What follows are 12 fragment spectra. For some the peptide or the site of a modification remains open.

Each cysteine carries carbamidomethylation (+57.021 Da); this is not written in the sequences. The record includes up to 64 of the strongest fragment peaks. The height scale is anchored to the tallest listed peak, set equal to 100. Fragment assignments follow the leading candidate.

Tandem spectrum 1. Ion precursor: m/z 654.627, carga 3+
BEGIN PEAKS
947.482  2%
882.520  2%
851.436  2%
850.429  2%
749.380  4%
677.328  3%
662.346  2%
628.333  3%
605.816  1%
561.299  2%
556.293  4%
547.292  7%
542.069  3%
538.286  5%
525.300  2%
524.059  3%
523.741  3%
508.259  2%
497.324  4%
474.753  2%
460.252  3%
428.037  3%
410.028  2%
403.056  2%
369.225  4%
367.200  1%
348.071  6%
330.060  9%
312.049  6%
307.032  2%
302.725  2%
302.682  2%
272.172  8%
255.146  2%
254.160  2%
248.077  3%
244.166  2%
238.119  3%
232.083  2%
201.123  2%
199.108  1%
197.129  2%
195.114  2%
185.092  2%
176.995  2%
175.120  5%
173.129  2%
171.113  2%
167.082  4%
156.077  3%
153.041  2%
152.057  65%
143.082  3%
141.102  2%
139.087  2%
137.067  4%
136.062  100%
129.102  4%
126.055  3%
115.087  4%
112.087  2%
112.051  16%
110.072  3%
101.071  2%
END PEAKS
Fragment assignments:
ion	m/z
y1 +R	175.120
y2 +P	272.172
y4 +TS	460.252
y5 +T	561.299
y6 +T	662.346
y7 +S	749.380
y8 +T	850.429
y9 +P	947.482
b2 +AA	143.082
y2-H2O	254.160
y2-NH3	255.146
a2	115.087
imm R-NH3	112.087
y8 iso1	851.436
Rank 1: AAVTVS[+79.9663]PAAS[+79.9663]PTSTTTSPR [65%]; else AAVT[+79.9663]VSPAAS[+79.9663]PTSTTTSPR [20%]
Protein: Chitin synthase activator (NCU09322, V5IRJ9)

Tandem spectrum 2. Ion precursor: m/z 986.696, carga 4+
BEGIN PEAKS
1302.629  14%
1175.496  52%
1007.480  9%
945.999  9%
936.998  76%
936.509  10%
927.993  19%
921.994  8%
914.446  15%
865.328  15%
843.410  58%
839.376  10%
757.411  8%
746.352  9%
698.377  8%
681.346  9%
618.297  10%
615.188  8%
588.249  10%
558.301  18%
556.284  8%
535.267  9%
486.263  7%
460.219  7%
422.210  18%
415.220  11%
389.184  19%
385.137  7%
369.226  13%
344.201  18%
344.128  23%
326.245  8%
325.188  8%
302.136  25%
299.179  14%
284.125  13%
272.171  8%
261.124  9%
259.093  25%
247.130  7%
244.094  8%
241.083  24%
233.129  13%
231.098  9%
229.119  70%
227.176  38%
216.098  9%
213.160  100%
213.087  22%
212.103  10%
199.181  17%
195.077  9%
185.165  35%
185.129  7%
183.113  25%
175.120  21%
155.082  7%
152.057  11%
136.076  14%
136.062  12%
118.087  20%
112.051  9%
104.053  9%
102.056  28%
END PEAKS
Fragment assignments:
ion	m/z
y1 +R	175.120
y6	618.297
y8 +GA	746.352
y9 +P	843.410
y9^2+	422.210
y10 +A	914.446
y13 +PYQ	1302.629
b2 +NP	212.103
b9	839.376
b11 +PA	1007.480
b2-NH3	195.077
imm M	104.053
imm Y	136.076
Rank 1: NPSGPSPMAPAPLNTTSSPPPGNQY[+79.9663]TPYQAPGASGANNR [50%]

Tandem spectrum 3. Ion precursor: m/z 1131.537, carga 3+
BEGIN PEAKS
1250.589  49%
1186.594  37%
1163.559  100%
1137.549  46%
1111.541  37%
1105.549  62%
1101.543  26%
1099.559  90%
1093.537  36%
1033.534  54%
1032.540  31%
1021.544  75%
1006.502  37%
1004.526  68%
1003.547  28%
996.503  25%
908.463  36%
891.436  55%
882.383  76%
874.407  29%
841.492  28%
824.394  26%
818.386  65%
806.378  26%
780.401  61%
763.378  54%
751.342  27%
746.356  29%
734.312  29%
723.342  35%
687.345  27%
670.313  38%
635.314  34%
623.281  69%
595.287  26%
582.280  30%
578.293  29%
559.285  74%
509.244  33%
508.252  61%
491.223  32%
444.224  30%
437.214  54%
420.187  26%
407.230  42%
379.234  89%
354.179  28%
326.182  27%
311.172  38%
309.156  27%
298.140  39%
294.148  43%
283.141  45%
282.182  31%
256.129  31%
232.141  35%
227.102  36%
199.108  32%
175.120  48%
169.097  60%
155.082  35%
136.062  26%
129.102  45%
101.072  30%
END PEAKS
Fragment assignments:
ion	m/z
y2 +M[+15.9949]K	294.148
y4 +SQ	509.244
y6 +GG	623.281
y7 +Q	751.342
y8 +M	882.383
y11 +PAI	1163.559
y11^2+	582.280
y12 +S	1250.589
y23^2+	1137.549
y1-H2O	129.102
y6-CH4SO	559.285
y7-CH4SO	687.345
y7-NH3	734.312
y8-CH4SO	818.386
y11-CH4SO	1099.559
y12-CH4SO	1186.594
y23-CH4SO^2+	1105.549
b3-H3PO4	311.172
b8-H3PO4	780.401
b9-H3PO4	908.463
b10-H3PO4	1021.544
a1	101.072
int. SPA	256.129
int. PAI	282.182
int. PGQ	283.141
int. PGPG	309.156
int. PGQA	354.179
int. PGPGQ	437.214
int. PGPGQA	508.252
Rank 1: QLS[+79.9663]IGNGQQIPGPGQASQTSLSPAIMQGGSQM[+15.9949]K [90%]
Modifications: phosphorylation on S3 and oxidation on M32
Protein: MAP kinase activator (NCU06593, Q7S9S2)
Residues whose order the peaks leave open: Q1-I10, P11-L21, P23-I25, S30-Q31, M32-K33

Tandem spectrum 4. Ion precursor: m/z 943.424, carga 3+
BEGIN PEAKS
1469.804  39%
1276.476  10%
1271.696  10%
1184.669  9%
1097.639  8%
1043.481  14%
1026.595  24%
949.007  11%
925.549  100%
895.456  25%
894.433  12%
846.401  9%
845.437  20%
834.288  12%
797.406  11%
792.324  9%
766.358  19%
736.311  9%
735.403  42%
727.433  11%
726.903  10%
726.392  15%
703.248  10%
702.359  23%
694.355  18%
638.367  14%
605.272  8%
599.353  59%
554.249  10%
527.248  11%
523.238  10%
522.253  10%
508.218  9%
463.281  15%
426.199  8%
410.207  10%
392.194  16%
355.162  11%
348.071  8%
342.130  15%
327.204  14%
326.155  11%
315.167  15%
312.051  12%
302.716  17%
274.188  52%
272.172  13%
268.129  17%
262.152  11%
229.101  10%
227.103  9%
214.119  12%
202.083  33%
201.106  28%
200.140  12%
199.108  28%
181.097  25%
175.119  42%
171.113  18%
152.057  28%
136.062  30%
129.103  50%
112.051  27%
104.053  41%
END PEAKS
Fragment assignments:
ion	m/z
y1 +R	175.119
y2 +V	274.188
y5 +PVE	599.353
y8 +PTK	925.549
y8^2+	463.281
y9 +T	1026.595
y10 +A	1097.639
y11 +S	1184.669
y12 +S	1271.696
y14 +PT	1469.804
y14^2+	735.403
y19^2+	949.007
b2 +MP	229.101
b3 +P	326.155
y14-H2O^2+	726.392
b5-H2O	523.238
b8-H3PO4	834.288
a2	201.106
int. PT-CO	171.113
int. PT-H2O	181.097
int. PT	199.108
int. PTK	327.204
int. PPSQ	410.207
imm M	104.053
Rank 1: MPPSQS[+79.9663]GS[+79.9663]PGSSVPTSSATPTKPVEVR [45%]; else MPPS[+79.9663]QSGS[+79.9663]PGSSVPTSSATPTKPVEVR [40%]; else MPPS[+79.9663]QS[+79.9663]GSPGSSVPTSSATPTKPVEVR [10%]
Protein: Snf1 kinase complex beta-subunit Gal83 (NCU03837, Q7S744)

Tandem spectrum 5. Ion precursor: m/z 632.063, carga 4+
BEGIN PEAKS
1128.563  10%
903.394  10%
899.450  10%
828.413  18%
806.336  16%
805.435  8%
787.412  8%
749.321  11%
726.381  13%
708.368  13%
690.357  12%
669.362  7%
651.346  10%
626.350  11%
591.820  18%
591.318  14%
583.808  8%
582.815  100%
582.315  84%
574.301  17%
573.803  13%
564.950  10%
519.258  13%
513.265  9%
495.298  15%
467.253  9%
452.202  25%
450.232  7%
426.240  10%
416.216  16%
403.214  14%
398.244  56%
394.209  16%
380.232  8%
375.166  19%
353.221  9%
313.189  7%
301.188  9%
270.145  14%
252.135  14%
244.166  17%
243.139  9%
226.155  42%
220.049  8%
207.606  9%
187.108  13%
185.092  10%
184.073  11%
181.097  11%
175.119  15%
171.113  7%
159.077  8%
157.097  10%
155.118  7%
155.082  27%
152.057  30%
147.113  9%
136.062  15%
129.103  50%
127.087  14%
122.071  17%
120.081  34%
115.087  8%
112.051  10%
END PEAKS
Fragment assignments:
ion	m/z
y1 +K	147.113
y2 +P	244.166
y3 +G	301.188
y4 +P	398.244
y7 +PSS[+79.9663]	749.321
y7^2+	375.166
y8 +G	806.336
y9 +P	903.394
y9^2+	452.202
y16^3+	519.258
b4	416.216
b5 +P	513.265
b6 +L	626.350
b8 +SD	828.413
b9 +A	899.450
b9^2+	450.232
b12 +AAS	1128.563
y1-H2O	129.103
y2-H2O	226.155
y4-H2O	380.232
y5-H3PO4	467.253
y7-H3PO4	651.346
y8-H3PO4	708.368
y9-H3PO4	805.435
y9-H3PO4^2+	403.214
int. PGP	252.135
int. PTA	270.145
int. SPK	313.189
Rank 1: KAESPLSDAAASPKPTAPGPSS[+79.9663]PGPK [75%]; else KAESPLSDAAASPKPTAPGPS[+79.9663]SPGPK [25%]
Protein: S-adenosyl-L-methionine-dependent methyltransferase (NCU08988, Q7S2Y1)

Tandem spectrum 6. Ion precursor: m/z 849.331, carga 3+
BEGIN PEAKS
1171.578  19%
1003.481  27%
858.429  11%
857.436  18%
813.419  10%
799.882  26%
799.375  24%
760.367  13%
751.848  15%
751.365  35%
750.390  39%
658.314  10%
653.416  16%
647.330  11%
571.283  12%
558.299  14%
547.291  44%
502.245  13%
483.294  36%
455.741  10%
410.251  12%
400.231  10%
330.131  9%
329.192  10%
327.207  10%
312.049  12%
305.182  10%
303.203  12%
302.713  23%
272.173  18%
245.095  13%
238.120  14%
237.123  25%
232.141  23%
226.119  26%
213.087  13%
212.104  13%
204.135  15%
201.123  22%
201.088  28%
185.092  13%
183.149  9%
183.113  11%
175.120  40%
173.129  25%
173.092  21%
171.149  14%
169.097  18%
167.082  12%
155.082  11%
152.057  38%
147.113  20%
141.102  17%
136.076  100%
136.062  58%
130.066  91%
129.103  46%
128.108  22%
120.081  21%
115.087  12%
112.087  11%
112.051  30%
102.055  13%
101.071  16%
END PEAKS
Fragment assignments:
ion	m/z
y1 +K	147.113
y2 +G	204.135
y3 +V	303.203
y5 +PM[+15.9949]	547.291
b2 +VT	201.123
y1-H2O	129.103
y5-CH4SO	483.294
b2-H2O	183.113
a2	173.129
imm E	102.055
imm Y	136.076
Rank 1: VTYDS[+79.9663]DGATGS[+79.9663]GHEIYADPM[+15.9949]VGK [10%]; else VTYDSDGATGS[+79.9663]GHEIY[+79.9663]ADPM[+15.9949]VGK [10%]; else VTYDS[+79.9663]DGAT[+79.9663]GSGHEIYADPM[+15.9949]VGK [10%]; else VTYDS[+79.9663]DGATGSGHEIY[+79.9663]ADPM[+15.9949]VGK [5%]

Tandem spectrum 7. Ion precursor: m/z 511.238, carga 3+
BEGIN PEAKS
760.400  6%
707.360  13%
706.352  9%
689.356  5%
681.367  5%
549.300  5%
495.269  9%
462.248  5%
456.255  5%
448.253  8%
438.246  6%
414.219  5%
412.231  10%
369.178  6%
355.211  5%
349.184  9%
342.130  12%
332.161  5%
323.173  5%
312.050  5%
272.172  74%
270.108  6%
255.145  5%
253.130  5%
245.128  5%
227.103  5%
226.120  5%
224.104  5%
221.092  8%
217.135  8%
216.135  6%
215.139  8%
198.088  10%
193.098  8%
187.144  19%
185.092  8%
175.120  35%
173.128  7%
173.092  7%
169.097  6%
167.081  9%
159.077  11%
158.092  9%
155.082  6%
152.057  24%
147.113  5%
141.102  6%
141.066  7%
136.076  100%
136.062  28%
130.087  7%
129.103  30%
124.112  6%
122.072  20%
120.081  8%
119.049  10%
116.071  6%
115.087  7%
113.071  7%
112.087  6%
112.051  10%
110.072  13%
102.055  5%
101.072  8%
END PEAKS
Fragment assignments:
ion	m/z
y1 +R	175.120
y3 +SS	349.184
y4 +V	448.253
y5 +T	549.300
y1-NH3	158.092
y2-NH3	245.128
y3-NH3	332.161
y7-H2O	689.356
y8-H2O	760.400
b3-H3PO4	270.108
b4-H3PO4	369.178
a2	173.092
imm E	102.055
imm R-NH3	112.087
Rank 1: AES[+79.9663]VSSIAGTTVSSR [50%]; else AESVSS[+79.9663]IAGTTVSSR [25%]; else AESVS[+79.9663]SIAGTTVSSR [15%]; else AESVSSIAGT[+79.9663]TVSSR [5%]
Protein: SAM binding domain-containing protein (NCU07784, Q1K681)

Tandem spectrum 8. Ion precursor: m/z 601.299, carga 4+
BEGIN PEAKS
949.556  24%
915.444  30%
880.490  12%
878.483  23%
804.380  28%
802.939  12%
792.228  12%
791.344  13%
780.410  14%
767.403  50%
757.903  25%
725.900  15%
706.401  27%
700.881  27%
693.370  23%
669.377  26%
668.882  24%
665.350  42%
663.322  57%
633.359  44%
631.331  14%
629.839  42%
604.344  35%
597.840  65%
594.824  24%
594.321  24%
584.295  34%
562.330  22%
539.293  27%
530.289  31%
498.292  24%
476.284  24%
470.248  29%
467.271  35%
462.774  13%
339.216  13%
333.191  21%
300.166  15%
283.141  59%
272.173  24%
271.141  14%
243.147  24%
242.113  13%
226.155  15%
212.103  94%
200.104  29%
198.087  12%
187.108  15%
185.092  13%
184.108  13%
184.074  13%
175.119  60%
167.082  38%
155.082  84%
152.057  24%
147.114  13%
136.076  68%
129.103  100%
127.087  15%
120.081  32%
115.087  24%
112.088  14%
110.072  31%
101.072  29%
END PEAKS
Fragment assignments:
ion	m/z
y1 +R	175.119
y2 +P	272.173
y10^2+	530.289
y11^2+ +Q	594.321
y12^2+ +A	629.839
y13^2+ +A	665.350
y14^2+ +A	700.881
y15^2+ +N	757.903
b2 +KN	243.147
b8	791.344
y10-CH4SO^2+	498.292
y12-CH4SO^2+	597.840
y13-CH4SO^2+	633.359
y14-CH4SO^2+	668.882
y15-CH4SO^2+	725.900
b6-H3PO4	539.293
b8-H3PO4	693.370
imm Q	101.072
imm R-NH3	112.088
y11^2+ iso1	594.824
Rank 1: KNS[+79.9663]VAGPGPNAAAQAAVTAAM[+15.9949]RPR [90%]
Modifications: phosphorylation on S3 and oxidation on M21
Protein: C2H2 transcription factor (NCU09496, Q7S009)
Residues whose order the peaks leave open: K1-N2, S3-G8, A15-R22

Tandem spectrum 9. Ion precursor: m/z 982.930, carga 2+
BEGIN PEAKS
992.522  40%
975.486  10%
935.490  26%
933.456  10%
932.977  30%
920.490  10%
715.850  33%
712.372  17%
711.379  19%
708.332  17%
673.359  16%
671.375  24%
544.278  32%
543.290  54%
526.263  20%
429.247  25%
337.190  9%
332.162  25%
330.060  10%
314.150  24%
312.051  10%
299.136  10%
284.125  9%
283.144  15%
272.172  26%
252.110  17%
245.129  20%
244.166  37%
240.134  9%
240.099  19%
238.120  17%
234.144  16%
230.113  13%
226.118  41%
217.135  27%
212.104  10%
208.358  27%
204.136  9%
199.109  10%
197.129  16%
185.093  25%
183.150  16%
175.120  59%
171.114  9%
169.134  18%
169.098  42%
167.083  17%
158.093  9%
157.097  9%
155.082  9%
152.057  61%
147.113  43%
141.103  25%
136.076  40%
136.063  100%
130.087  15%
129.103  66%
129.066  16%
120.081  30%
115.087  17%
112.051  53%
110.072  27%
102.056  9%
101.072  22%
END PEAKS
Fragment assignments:
ion	m/z
y1 +K	147.113
y2 +G	204.136
y5 +PQN	543.290
y7 +PA	711.379
y10 +PPS	992.522
b3 +NSP	299.136
y1-H2O	129.103
y1-NH3	130.087
y5-NH3	526.263
y10-NH3	975.486
imm Q	101.072
imm F	120.081
Rank 1: NSPFSMAS[+79.9663]APPSPAPQNGK [45%]; else NSPFS[+79.9663]MASAPPSPAPQNGK [35%]; else NS[+79.9663]PFSMASAPPSPAPQNGK [5%]
Protein: tRNA-specific adenosine deaminase (NCU01888, V5IQN6)

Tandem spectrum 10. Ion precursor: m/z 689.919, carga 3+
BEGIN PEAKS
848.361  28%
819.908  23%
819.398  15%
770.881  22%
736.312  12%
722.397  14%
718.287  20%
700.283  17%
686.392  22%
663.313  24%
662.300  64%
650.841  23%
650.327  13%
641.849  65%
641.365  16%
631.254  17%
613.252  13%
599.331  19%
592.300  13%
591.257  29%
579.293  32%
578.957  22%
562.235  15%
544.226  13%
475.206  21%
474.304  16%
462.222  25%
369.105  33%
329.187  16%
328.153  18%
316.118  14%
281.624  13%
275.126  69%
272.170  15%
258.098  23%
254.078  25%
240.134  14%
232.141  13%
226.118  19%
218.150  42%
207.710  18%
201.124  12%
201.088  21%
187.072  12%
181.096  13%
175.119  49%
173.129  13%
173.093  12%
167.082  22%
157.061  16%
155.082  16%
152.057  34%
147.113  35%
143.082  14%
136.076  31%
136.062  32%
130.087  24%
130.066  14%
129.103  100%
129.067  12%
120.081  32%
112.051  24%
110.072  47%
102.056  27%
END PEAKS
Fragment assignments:
ion	m/z
y1 +K	147.113
y2 +A	218.150
y4 +DE	462.222
y5 +E	591.257
y6 +A	662.300
y8 +GE	848.361
b2 +HH	275.126
b4 +AE	475.206
b5 +S	562.235
b5^2+	281.624
b7 +SS	736.312
y1-H2O	129.103
y1-NH3	130.087
y2-NH3	201.124
y3-H2O	329.187
b3-H2O	328.153
b5-H2O	544.226
b6-H2O	631.254
b7-H2O	718.287
imm E	102.056
imm H	110.072
Rank 1: HHAESSSS[+79.9663]SDDGEAEDEAK [35%]; else HHAESSSSS[+79.9663]DDGEAEDEAK [35%]; else HHAESS[+79.9663]SSSDDGEAEDEAK [15%]; else HHAESSS[+79.9663]SSDDGEAEDEAK [10%]
Protein: Thiamine thiazole synthase (NCU06110, Q1K6I4)

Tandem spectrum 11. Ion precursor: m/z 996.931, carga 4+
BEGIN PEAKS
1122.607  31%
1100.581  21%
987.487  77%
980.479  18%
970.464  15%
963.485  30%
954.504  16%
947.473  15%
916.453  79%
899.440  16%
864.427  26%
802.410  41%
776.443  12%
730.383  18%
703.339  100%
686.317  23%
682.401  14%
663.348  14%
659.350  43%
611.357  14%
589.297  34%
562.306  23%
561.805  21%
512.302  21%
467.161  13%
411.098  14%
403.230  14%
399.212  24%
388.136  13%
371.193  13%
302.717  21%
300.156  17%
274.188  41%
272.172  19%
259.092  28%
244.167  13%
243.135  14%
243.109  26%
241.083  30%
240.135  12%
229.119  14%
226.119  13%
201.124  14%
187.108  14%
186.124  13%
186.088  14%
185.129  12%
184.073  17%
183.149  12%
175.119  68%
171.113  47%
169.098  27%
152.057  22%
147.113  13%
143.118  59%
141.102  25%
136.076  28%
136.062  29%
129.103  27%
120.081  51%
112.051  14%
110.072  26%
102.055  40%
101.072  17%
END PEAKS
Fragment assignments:
ion	m/z
y1 +R	175.119
y2 +V	274.188
y3 +E	403.230
y5 +GE	589.297
y6 +N	703.339
y7 +V	802.410
y8 +N	916.453
y9 +A	987.487
y10 +L	1100.581
b2 +GL	171.113
b3 +E	300.156
b4 +A	371.193
y6-NH3	686.317
y9-NH3	970.464
a2	143.118
int. LA	185.129
int. AN	186.088
int. EV-CO	201.124
int. EV	229.119
int. EE-H2O	241.083
int. LE	243.135
int. EE	259.092
int. EEE	388.136
imm E	102.055
imm H	110.072
imm Y	136.076
Rank 1: GLEAS[+79.9663]YEVLGDPSHSEATSGSEDVEEELANVNGEEVR [25%]; else GLEASYEVLGDPS[+79.9663]HSEATSGSEDVEEELANVNGEEVR [15%]; else GLEASYEVLGDPSHS[+79.9663]EATSGSEDVEEELANVNGEEVR [15%]; else GLEASYEVLGDPSHSEATS[+79.9663]GSEDVEEELANVNGEEVR [10%]

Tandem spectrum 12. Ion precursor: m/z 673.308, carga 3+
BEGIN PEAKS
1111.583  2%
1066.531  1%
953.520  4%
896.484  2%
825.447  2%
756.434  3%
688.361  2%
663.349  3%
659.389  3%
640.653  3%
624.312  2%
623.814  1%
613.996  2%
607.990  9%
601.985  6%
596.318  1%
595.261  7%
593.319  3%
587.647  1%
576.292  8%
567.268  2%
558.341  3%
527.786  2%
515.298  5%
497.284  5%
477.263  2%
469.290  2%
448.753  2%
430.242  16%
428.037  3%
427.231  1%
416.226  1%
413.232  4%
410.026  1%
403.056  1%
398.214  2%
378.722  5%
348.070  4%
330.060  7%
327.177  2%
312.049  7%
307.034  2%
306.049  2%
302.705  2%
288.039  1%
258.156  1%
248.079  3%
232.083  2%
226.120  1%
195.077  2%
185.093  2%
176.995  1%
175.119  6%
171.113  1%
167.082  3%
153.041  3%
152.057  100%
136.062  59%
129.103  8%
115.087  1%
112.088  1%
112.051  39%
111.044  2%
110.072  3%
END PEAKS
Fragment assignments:
ion	m/z
y1 +R	175.119
y4 +PSA	430.242
y5 +K	558.341
y6 +T	659.389
y7 +P	756.434
y7^2+	378.722
b2 +RT	258.156
b5 +S[+79.9663]AV	595.261
y8-H3PO4^2+	413.232
y9-H3PO4^2+	448.753
y10-H3PO4	953.520
y10-H3PO4^2+	477.263
y11-H3PO4^2+	527.786
y14-H3PO4^2+	663.349
b3-H3PO4	327.177
b4-H3PO4	398.214
b5-H3PO4	497.284
a5	567.268
precursor-H3PO4^3+	640.653
imm R-NH3	112.088
Rank 1: RTS[+79.9663]AVPSSTGAS[+79.9663]PTKPSAR [85%]; else RTSAVPS[+79.9663]STGAS[+79.9663]PTKPSAR [5%]
Modifications: phosphorylation on S3 and phosphorylation on S12
Protein: ELK domain-containing protein (NCU04826, Q7S6K9)
Residues whose order the peaks leave open: R1-T2, S3-V5, P6-S12, P16-A18

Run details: Taxon: Neurospora crassa. Mycelia lysed, reduced, alkylated, trypsin digested, C18 desalted; 200 µg peptides enriched for phosphopeptides by Fe3+-NTA IMAC; label-free LC-MS/MS on Q Exactive (HF) for global and phospho-proteome. Peptides were produced with trypsin as the protease.